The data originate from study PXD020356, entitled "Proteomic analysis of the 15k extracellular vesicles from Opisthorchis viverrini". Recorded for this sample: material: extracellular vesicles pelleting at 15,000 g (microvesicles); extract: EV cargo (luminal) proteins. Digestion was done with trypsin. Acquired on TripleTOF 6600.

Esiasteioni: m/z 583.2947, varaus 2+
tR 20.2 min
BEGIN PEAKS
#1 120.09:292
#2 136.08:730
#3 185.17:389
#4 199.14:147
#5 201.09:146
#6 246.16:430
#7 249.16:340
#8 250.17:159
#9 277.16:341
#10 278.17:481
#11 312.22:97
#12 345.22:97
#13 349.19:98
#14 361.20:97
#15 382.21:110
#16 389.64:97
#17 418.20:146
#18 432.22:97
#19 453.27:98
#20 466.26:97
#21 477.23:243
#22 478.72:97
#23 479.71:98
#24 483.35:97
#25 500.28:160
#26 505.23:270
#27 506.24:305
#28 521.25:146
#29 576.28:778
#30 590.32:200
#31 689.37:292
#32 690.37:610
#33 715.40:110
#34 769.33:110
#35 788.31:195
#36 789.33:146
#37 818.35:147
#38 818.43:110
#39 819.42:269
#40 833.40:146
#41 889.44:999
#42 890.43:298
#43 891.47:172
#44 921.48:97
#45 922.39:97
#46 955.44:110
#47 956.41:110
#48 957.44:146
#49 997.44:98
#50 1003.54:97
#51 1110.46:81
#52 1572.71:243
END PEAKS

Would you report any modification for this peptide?
Negative.

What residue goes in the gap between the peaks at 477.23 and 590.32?
The two peaks differ by 113.09; this matches leucine or isoleucine (L/I), residue mass 113.08.

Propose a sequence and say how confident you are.
YLAEIASGDAR [very high, 99%]

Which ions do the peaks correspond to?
{"y9": 889.44, "y6": 576.28, "Imm-Y": 136.08, "y2": 246.16, "b2": 277.16, "a2": 249.16, "y7": 689.37, "y5": 505.23, "b4": 477.23, "b5": 590.32, "int AE": 201.09, "y4": 418.20}